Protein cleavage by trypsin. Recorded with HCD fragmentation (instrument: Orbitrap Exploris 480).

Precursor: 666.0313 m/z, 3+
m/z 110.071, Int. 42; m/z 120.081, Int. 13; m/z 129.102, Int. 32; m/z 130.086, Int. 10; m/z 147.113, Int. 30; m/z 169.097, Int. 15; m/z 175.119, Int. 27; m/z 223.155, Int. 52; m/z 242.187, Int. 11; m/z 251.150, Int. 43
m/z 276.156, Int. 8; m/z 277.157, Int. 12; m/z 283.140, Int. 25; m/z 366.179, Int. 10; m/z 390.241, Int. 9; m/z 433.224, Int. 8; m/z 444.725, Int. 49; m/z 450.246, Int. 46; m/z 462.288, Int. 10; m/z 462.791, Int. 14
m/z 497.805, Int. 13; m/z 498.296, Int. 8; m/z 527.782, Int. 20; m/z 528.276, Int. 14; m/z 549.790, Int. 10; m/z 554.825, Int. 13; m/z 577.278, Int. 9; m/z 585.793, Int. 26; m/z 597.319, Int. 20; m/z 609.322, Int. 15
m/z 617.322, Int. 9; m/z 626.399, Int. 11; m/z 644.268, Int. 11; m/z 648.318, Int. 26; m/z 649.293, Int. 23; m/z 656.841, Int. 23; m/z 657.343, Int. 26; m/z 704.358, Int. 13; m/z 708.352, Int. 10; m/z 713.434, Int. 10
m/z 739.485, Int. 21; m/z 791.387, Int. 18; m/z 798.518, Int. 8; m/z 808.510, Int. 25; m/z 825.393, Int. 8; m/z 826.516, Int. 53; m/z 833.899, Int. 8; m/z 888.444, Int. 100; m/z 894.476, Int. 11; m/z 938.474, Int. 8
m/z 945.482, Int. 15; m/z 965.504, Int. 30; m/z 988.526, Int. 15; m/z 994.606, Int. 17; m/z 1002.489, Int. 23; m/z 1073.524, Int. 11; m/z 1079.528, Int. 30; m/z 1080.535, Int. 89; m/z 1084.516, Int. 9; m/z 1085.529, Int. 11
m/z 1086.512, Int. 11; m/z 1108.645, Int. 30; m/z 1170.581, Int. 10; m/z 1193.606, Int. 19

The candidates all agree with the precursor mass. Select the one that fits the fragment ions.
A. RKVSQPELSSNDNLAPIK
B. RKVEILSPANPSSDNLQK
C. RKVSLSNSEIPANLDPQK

Choose B, RKVEILSPANPSSDNLQK. Matches among the b and y ions: 1 for A, 18 for B and 1 for C.

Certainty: 99%
Peak identities: {"y8": 888.444, "b7": 826.516, "y8^2+": 444.725, "y1-H2O": 129.102, "y1": 147.113, "b10": 1108.645, "y11^2+": 585.793, "b7-H2O": 808.510, "internal PAN": 283.140, "y9": 1002.489, "b6": 739.485, "y7": 791.387, "b9": 994.606, "b9^2+": 497.805, "b10^2+": 554.825, "y6": 704.358, "b5": 626.399, "y10": 1073.524, "y1-NH3": 130.086, "y11": 1170.581, "b8^2+": 462.288, "y5": 617.322, "y11-NH3^2+": 577.278, "a7": 798.518}